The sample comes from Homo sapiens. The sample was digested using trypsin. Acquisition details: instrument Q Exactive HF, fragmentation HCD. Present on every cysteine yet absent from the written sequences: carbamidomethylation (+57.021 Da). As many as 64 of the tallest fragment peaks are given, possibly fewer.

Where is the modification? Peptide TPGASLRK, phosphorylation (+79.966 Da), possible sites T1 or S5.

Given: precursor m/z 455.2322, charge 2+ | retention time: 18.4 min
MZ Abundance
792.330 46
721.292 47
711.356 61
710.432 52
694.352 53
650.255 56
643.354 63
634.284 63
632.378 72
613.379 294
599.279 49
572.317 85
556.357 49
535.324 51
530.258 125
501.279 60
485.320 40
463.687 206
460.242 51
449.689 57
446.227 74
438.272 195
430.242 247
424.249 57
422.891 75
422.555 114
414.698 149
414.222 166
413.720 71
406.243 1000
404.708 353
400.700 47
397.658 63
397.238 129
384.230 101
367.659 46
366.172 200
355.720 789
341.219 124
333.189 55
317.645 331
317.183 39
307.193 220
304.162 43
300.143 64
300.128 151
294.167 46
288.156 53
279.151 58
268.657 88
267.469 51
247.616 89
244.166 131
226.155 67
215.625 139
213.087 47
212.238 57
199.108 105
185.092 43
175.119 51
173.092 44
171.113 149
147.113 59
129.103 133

The observation of b2+ at 199.108, y7++ at 404.708 and y6+ at 711.356 is consistent with S5 and inconsistent with T1. The peptide is TPGAS[Phospho]LRK; the site is S5.

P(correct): 99%
Annotated peaks: 147.113 -> y1+ +K; 711.356 -> y6+; 404.708 -> y7++ +P; 199.108 -> b2+ +TP; 129.103 -> y1-H2O+; 485.320 -> y4-H3PO4+; 556.357 -> y5-H3PO4+; 613.379 -> y6-H3PO4+; 307.193 -> y6-H3PO4++; 710.432 -> y7-H3PO4+; 355.720 -> y7-H3PO4++; 333.189 -> b7-H3PO4++; 171.113 -> a2+; 406.243 -> parent-H3PO4++; 446.227 -> parent-H2O++